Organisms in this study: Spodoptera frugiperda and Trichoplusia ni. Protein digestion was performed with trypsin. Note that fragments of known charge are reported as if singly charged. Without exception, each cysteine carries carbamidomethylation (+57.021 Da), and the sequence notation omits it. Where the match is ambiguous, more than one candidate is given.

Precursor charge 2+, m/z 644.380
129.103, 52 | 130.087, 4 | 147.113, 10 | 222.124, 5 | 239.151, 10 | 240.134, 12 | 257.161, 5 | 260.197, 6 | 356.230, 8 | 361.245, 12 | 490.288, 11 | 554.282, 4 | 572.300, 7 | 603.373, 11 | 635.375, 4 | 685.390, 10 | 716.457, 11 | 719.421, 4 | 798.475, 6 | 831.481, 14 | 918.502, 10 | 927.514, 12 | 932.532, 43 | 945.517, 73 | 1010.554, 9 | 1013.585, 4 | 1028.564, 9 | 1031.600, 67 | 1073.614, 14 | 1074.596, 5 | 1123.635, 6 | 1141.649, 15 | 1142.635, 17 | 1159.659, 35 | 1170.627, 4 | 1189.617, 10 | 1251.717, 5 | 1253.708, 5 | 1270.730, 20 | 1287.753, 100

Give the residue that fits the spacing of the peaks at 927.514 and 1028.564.
The gap comes to 101.050. The residue that fits is threonine (T), residue mass 101.048.

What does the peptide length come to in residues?
Number of residues: 11.

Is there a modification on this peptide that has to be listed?
No modification to report.

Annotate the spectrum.
- 129.103: y1-H2O
- 130.087: y1-NH3
- 147.113: y1
- 239.151: b2-H2O
- 240.134: b2-NH3
- 257.161: b2
- 260.197: y2
- 356.230: b3
- 361.245: y3
- 490.288: y4
- 572.300: b5
- 603.373: y5
- 635.375: prec-H2O(2+)
- 685.390: b6
- 716.457: y6
- 798.475: b7
- 831.481: y7
- 927.514: b8
- 932.532: y8
- 1010.554: b9-H2O
- 1013.585: y9-H2O
- 1028.564: b9
- 1031.600: y9
- 1123.635: b10-H2O
- 1141.649: b10
- 1142.635: y10-NH3
- 1159.659: y10
- 1287.753: prec

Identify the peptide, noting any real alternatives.
KQVTDIIETLK (prob. 99%)

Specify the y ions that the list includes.
y1, y2, y3, y4, y5, y6, y7, y8, y9 and y10.

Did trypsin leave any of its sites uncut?
After K1; 1 in total.

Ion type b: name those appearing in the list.
b2, b3, b5, b6, b7, b8, b9 and b10.

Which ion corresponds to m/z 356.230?
The peak at m/z 356.230 is b3: the first 3 residues (KQV), charge 1+.